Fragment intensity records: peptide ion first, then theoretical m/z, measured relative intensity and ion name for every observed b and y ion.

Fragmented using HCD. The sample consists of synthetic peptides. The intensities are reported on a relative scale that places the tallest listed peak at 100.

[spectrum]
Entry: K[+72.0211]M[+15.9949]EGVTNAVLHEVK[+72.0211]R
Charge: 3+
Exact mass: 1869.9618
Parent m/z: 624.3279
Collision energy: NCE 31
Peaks
(175.119 : 100) <y1>
(302.177 : 7) <y4 2+>
(317.149 : 5) <b5 2+>
(348.159 : 32) <b2>
(370.706 : 28) <y5 2+>
(375.235 : 24) <y2>
(424.695 : 2) <b7 2+>
(427.248 : 15) <y6 2+>
(474.303 : 6) <y3>
(477.201 : 11) <b3>
(534.223 : 5) <b4>
(566.289 : 2) <b10 2+>
(569.322 : 15) <y9 2+>
(619.846 : 32) <y10 2+>
(633.291 : 6) <b5>
(669.380 : 8) <y11 2+>
(697.891 : 22) <y12 2+>
(734.339 : 8) <b6>
(740.405 : 62) <y5>
(762.412 : 41) <y13 2+>
(835.930 : 10) <y14 2+>
(848.382 : 13) <b7>
(919.419 : 31) <b8>
(952.557 : 24) <y7>
(1023.595 : 7) <y8>
(1137.637 : 5) <y9>
(1238.685 : 8) <y10>

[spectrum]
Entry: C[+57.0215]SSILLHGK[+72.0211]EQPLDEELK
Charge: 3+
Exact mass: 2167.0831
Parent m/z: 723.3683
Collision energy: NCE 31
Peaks
(147.113 : 32) <y1>
(260.197 : 34) <y2>
(317.158 : 1) <y5 2+>
(389.239 : 13) <y3>
(422.227 : 26) <y7 2+>
(434.721 : 1) <b8 2+>
(486.256 : 2) <y8 2+>
(518.282 : 22) <y4>
(561.270 : 4) <b5>
(633.309 : 28) <y5>
(746.393 : 14) <y6>
(747.875 : 39) <y12 2+>
(804.417 : 13) <y13 2+>
(825.911 : 1) <b14 2+>
(843.446 : 100) <y7>
(860.959 : 26) <y14 2+>
(868.435 : 5) <b8>
(917.501 : 14) <y15 2+>
(961.017 : 49) <y16 2+>
(971.504 : 8) <y8>
(1004.534 : 24) <y17 2+>
(1011.496 : 1) <b17 2+>
(1100.547 : 12) <y9>
(1300.663 : 6) <y10>
(1357.685 : 26) <y11>
(1494.743 : 8) <y12>
(1607.828 : 3) <y13>
(1720.912 : 1) <y14>

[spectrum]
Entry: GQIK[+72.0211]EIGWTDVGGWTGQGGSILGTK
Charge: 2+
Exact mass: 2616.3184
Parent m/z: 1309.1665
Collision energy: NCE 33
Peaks
(147.113 : 17) <y1>
(186.087 : 95) <b2>
(248.160 : 10) <y2>
(299.171 : 59) <b3>
(305.182 : 50) <y3>
(418.266 : 57) <y4>
(499.287 : 40) <b4>
(531.350 : 19) <y5>
(618.382 : 15) <y6>
(628.330 : 53) <b5>
(675.404 : 18) <y7>
(732.425 : 66) <y8>
(741.414 : 22) <b6>
(798.436 : 7) <b7>
(860.484 : 14) <y9>
(917.505 : 81) <y10>
(984.515 : 12) <b8>
(1018.553 : 64) <y11>
(1204.632 : 17) <y12>
(1261.654 : 34) <y13>
(1318.675 : 100) <y14>
(1417.743 : 32) <y15>
(1532.770 : 34) <y16>
(1633.818 : 45) <y17>
(1819.897 : 16) <y18>
(1876.919 : 38) <y19>
(1990.003 : 11) <y20>

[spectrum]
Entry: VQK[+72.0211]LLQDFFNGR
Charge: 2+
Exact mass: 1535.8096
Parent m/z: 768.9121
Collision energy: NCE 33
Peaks
(175.119 : 12) <y1>
(228.134 : 29) <b2>
(232.140 : 11) <y2>
(346.183 : 9) <y3>
(428.250 : 69) <b3>
(493.252 : 13) <y4>
(541.334 : 8) <b4>
(640.320 : 50) <y5>
(654.419 : 3) <b5>
(755.347 : 31) <y6>
(883.406 : 59) <y7>
(996.490 : 100) <y8>
(1044.572 : 2) <b8>
(1109.574 : 80) <y9>
(1309.690 : 72) <y10>

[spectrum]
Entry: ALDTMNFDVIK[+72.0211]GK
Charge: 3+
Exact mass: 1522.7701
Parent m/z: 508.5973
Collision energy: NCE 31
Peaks
(147.113 : 17) <y1>
(185.128 : 36) <b2>
(202.629 : 3) <y3 2+>
(204.134 : 49) <y2>
(259.171 : 8) <y4 2+>
(300.155 : 13) <b3>
(308.705 : 4) <y5 2+>
(401.203 : 24) <b4>
(404.250 : 100) <y3>
(439.753 : 2) <y7 2+>
(517.334 : 95) <y4>
(532.244 : 14) <b5>
(562.294 : 5) <y9 2+>
(612.818 : 1) <y10 2+>
(616.403 : 52) <y5>
(646.286 : 19) <b6>
(660.829 : 1) <b11 2+>
(670.332 : 1) <y11 2+>
(689.340 : 1) <b12 2+>
(731.430 : 47) <y6>
(793.355 : 3) <b7>
(878.498 : 18) <y7>
(908.382 : 4) <b8>
(992.541 : 9) <y8>
(1007.450 : 3) <b9>
(1120.534 : 2) <b10>
(1123.582 : 1) <y9>